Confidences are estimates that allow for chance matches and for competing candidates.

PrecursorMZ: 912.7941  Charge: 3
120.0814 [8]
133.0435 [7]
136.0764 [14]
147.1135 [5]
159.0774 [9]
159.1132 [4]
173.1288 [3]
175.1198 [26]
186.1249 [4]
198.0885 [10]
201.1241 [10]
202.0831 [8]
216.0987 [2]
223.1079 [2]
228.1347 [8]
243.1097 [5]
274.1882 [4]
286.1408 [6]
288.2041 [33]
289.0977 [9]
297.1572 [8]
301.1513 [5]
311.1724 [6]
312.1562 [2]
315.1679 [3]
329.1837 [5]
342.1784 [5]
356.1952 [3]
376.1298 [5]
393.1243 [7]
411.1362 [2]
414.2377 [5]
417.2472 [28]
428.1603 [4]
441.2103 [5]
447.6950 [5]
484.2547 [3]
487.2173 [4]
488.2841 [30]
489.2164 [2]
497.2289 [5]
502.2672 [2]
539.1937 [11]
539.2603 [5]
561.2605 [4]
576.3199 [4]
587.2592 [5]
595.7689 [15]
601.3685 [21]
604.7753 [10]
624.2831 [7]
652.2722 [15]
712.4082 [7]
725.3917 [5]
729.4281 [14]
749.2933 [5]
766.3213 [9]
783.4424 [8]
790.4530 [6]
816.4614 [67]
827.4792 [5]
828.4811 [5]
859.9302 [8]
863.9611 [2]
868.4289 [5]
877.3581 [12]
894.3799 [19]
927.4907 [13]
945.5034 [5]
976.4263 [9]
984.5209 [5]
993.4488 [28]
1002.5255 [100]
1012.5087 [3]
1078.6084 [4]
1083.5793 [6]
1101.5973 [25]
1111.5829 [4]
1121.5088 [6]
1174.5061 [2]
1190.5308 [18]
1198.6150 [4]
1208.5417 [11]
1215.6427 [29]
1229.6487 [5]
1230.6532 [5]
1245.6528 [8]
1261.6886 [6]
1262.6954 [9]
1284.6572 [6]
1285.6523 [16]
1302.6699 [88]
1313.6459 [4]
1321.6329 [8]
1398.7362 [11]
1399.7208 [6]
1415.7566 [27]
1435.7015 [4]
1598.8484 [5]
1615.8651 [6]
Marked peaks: [(175.1198, "y1 +R"), (288.2041, "y2 +I"), (417.2472, "y3 +E"), (488.2841, "y4 +A"), (601.3685, "y5 +L"), (729.4281, "y6 +Q"), (816.4614, "y7 +S"), (1002.5255, "y8 +E[Carbamidomethyl]"), (1101.5973, "y9 +V"), (1215.6427, "y10 +N"), (1302.6699, "y11 +S"), (1415.7566, "y12 +I"), (1615.8651, "y14 +SL"), (411.1362, "b3 +YSC[Carbamidomethyl]"), (539.1937, "b4 +Q"), (652.2722, "b5 +L"), (766.3213, "b6 +N"), (894.3799, "b7 +Q"), (993.4488, "b8 +V"), (1121.5088, "b9 +Q"), (1208.5417, "b10 +S"), (1321.6329, "b11 +L"), (712.4082, "y6-NH3"), (984.5209, "y8-H2O"), (1083.5793, "y9-H2O"), (1198.6150, "y10-NH3"), (1284.6572, "y11-H2O"), (1285.6523, "y11-NH3"), (1398.7362, "y12-NH3"), (1598.8484, "y14-NH3"), (863.9611, "y15-NH3²⁺"), (393.1243, "b3-H2O"), (749.2933, "b6-NH3"), (877.3581, "b7-NH3"), (976.4263, "b8-NH3"), (1190.5308, "b10-H2O"), (223.1079, "a2"), (624.2831, "a5"), (173.1288, "int(SL-CO)"), (198.0885, "int(QS-H2O)"), (201.1241, "int(SL)"), (202.0831, "int(SN)"), (216.0987, "int(QS)"), (228.1347, "int(LN)"), (243.1097, "int(NQ)"), (286.1408, "int(VE[Carbamidomethyl])"), (289.0977, "int(C[Carbamidomethyl]Q)"), (297.1572, "int(VQS-H2O)"), (301.1513, "int(SNV)"), (311.1724, "int(QSL-H2O)"), (315.1679, "int(VQS)"), (329.1837, "int(QSL)"), (342.1784, "int(NQV)"), (356.1952, "int(QLN)"), (376.1298, "int(SC[Carbamidomethyl]Q)"), (414.2377, "int(ISNV)"), (484.2547, "int(QLNQ)"), (487.2173, "int(SNVE[Carbamidomethyl])"), (489.2164, "int(SC[Carbamidomethyl]QL)"), (133.0435, "imm(C(cam))"), (136.0764, "imm(Y)")]
Assignment: YSC[Carbamidomethyl]QLNQVQSLISNVE[Carbamidomethyl]SQLAEIR [leaning]
Neutral mass: 2735.360 Da

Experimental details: The protease here was trypsin. Spectra were acquired by HCD fragmentation; the instrument was Orbitrap Fusion Lumos.